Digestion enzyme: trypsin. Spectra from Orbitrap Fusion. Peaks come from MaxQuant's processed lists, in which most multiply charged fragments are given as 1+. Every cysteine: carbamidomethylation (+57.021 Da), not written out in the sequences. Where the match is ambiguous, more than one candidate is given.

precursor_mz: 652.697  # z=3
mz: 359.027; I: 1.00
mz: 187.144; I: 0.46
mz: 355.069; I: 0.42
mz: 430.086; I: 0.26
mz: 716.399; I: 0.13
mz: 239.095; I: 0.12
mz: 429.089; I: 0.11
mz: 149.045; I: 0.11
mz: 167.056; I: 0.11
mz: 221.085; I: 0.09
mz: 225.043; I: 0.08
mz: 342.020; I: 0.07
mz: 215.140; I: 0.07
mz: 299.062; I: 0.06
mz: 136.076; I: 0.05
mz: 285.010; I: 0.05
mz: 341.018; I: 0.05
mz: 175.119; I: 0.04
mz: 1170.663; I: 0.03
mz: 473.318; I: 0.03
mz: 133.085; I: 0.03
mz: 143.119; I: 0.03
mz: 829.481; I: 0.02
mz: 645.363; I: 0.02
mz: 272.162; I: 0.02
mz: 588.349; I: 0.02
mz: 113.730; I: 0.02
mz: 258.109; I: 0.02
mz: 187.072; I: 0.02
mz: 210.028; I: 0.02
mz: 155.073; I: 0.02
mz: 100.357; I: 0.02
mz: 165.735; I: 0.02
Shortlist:
  TLGEASQVVELLAGN(deam)GLKR (0.98)
Explained intensity: 24%
Measured neutral mass: 1955.069 Da
Order taken from the database: T1-L2, E4-V8, V9-L11, G16-K18
Identified fragments:
175.119  y1
187.144  a2
215.140  b2
258.109  int GEA
272.162  b3
473.318  y4
588.349  y5
645.363  y6
716.399  y7
829.481  y8
1170.663  y11